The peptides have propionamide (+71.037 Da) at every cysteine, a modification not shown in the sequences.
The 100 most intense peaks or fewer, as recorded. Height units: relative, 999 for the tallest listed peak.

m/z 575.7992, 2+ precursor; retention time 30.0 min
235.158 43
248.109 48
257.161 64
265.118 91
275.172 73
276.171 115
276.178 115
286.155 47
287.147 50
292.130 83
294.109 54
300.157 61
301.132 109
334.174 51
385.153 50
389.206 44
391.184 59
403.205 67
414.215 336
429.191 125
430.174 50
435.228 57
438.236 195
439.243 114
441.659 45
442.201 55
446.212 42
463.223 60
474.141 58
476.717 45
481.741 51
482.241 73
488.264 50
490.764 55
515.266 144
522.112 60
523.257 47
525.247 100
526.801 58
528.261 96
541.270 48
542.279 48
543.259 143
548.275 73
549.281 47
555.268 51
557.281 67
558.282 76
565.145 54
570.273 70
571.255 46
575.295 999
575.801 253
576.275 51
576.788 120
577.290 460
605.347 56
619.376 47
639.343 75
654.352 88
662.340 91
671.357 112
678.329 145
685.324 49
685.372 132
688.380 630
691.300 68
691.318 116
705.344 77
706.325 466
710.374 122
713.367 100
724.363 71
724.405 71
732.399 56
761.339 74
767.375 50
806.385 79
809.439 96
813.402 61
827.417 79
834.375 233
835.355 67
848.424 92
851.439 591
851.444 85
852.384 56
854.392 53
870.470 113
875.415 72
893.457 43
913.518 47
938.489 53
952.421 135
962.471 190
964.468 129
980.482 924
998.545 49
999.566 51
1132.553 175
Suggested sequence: GIEYLHYQK
Match probability: 98%
Monoisotopic mass: 1149.5819 Da
Matched intensity: 36%
Bond coverage: 5 of 8
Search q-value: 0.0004
Precursor neutral mass: 1149.584 Da
Order not fixed by the main ion series: G1-I2, L5-H6, Q8-K9
Labelled peaks:
y2-H2O: 257.161
y2: 275.172
b3: 300.157
int. YLH: 414.215
int. HYQ: 429.191
a4: 435.228
y3: 438.236
y3 13C: 439.243
b4: 463.223
y7-H2O 2+: 481.741
int. EYLH: 543.259
y4-H2O: 557.281
p 2+: 575.801
y5-NH3: 671.357
a6: 685.372
y5: 688.380
b6: 713.367
y6: 851.439
y7-H2O: 962.471
y7: 980.482

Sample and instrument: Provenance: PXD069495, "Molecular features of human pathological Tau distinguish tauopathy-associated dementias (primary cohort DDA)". Sample organism: Homo sapiens. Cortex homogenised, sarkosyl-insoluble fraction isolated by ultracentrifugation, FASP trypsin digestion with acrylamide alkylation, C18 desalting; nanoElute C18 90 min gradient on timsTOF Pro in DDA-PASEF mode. Experimental condition: material: cerebral cortex; clinical group: chronic traumatic encephalopathy; extract: sarkosyl-insoluble fraction. Digested with trypsin. The experiment used timsTOF Pro as its mass spectrometer.